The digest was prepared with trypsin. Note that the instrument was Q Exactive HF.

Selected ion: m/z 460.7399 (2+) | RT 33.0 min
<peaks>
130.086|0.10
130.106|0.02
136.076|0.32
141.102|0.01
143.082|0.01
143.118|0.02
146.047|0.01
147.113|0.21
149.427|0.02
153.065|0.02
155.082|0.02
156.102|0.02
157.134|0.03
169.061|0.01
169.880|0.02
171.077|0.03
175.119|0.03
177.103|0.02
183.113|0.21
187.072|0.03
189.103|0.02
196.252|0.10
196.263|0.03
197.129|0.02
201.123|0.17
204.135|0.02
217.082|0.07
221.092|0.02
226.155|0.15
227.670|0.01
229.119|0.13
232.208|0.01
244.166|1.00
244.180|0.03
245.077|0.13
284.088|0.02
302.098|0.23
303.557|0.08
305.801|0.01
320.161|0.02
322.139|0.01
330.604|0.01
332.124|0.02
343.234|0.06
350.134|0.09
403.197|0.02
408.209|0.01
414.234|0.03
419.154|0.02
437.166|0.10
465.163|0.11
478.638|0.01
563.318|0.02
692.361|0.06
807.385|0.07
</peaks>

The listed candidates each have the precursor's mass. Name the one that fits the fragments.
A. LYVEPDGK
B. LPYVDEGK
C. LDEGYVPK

C
b and y ions with a match: 3 for A, 3 for B and 7 for C.

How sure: 99%
Fragment ions: 130.086 y1-NH3 | 136.076 Y immonium | 147.113 y1 | 169.061 int. EG-H2O | 187.072 int. EG | 197.129 int. VP | 201.123 a2 | 217.082 int. DE-CO | 221.092 int. GY | 226.155 y2-H2O | 229.119 b2 | 244.166 y2 | 245.077 int. DE | 284.088 int. DEG-H2O | 302.098 int. DEG | 320.161 int. GYV | 332.124 int. EGY-H2O | 343.234 y3 | 350.134 int. EGY | 465.163 int. DEGY | 563.318 y5 | 692.361 y6 | 807.385 y7